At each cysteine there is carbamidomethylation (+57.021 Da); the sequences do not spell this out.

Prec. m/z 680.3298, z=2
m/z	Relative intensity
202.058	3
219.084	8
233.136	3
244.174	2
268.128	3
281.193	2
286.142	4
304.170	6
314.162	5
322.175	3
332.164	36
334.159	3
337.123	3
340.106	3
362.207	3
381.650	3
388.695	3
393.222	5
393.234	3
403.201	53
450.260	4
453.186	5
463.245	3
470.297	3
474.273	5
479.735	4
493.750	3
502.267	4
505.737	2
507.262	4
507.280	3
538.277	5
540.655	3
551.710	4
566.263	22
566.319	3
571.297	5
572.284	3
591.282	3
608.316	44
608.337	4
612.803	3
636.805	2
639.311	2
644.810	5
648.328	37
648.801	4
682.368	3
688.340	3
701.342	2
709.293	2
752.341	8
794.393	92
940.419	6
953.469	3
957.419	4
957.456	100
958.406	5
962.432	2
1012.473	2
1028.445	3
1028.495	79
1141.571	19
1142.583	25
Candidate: AM[+15.9949]IAYWTNFAR [almost certain, 99%]
Elemental formula: C63H90N16O16S
Precursor error: +0.7 ppm
Source protein: Bile salt-activated lipase (CEL, P30122)
Location: 481-491
Protein's organism: Bos taurus
Annotation: y_3 at 393.22; y_4 at 507.26; y_5 at 608.32; y_6 at 794.39; y_7 at 957.46; y_8 at 1028.50; y_9 at 1141.57; y_9^2+ at 571.30; y_10^2+ at 644.81; b_3 at 332.16; b_4 at 403.20; b_5 at 566.26; b_6 at 752.34; y_5-NH3 at 591.28; y_6-H2O^2+ at 388.70; y_7-NH3 at 940.42; y_8-H2O^2+ at 505.74; b_5-CH4SO at 502.27; b_6-CH4SO at 688.34; a_3 at 304.17; precursor-CH4SO^2+ at 648.33; y_9 iso1 at 1142.58

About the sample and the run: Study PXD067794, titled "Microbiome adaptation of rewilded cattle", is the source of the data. The sample originates from Bos taurus. The study examines the gut microbiome of a herd of rewilded cattle foraging on forest plants, grasses and seaweeds, using metagenomics, metaproteomics and plant DNA sequencing. Faecal samples from one collection period were analysed by metaproteomics to see which forages are digested and how microbial functions look. Sample conditions: material: feces; setting: rewilded free-ranging herd, forest and coastal foraging; extract: microbial cell protein, in-gel tryptic digest. Peptides were generated by digestion with trypsin. Acquired on timsTOF Pro.